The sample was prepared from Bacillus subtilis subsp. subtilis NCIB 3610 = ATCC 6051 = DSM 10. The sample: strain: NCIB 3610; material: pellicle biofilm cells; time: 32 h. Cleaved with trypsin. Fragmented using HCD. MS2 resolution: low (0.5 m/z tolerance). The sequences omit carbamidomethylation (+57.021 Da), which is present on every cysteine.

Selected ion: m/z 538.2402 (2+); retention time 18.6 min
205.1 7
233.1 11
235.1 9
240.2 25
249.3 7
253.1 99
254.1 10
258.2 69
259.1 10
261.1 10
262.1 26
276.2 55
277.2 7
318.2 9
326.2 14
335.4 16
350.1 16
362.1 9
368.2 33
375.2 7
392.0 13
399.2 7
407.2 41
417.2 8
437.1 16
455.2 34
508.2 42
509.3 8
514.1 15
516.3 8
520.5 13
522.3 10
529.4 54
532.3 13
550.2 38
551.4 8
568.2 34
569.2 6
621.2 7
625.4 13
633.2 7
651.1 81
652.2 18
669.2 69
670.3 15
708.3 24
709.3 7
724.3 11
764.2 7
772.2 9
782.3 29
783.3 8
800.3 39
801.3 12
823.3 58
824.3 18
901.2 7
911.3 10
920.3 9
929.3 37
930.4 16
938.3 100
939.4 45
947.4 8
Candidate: HDDSITMEK (confidence 0.99)
Molecular formula: C43H70N12O18S
Explained intensity: 67%
Cleavages seen: 8 of 8
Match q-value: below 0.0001
Taxon: Bacillus subtilis
Observed mass: 1074.466 Da
Order not fixed by the main ion series: none
Identified fragments: 235.1 [b2-H2O]; 253.1 [b2]; 276.2 [y2]; 350.1 [b3-H2O]; 368.2 [b3]; 407.2 [y3]; 437.1 [b4-H2O]; 455.2 [b4]; 508.2 [y4]; 509.3 [y4 isotope]; 529.4 [prec-H2O++]; 550.2 [b5-H2O]; 568.2 [b5]; 569.2 [b5 isotope]; 621.2 [y5]; 669.2 [b6]; 670.3 [b6 isotope]; 708.3 [y6]; 709.3 [y6 isotope]; 782.3 [b7-H2O]; 783.3 [b7-H2O isotope]; 800.3 [b7]; 801.3 [b7 isotope]; 823.3 [y7]; 824.3 [y7 isotope]; 911.3 [b8-H2O]; 920.3 [y8-H2O]; 929.3 [b8]; 930.4 [b8 isotope]; 938.3 [y8]; 939.4 [y8 isotope]